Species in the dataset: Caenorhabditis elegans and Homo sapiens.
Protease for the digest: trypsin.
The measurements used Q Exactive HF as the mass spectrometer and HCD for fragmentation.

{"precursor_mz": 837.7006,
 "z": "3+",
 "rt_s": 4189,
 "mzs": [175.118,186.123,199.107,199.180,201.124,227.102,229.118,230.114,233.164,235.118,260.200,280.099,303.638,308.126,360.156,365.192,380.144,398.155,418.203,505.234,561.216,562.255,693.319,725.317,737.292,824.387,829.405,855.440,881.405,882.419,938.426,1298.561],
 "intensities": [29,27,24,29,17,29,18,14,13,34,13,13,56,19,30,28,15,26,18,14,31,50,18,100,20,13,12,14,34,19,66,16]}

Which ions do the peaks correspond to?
{"175.118": "y1 +R", "418.203": "y4 +GGE", "505.234": "y5 +S", "562.255": "y6 +G", "725.317": "y7 +Y", "824.387": "y8 +V", "881.405": "y9 +G", "938.426": "y10 +G", "229.118": "b2 +LD", "360.156": "b3 +M", "1298.561": "b11", "201.124": "a2", "235.118": "int(PH)", "693.319": "int(PHLETD)"}

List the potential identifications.
LDMVPHLETDM(+15.99)M(+15.99)QGGVYGSGGER
Assignment confidence: 0.95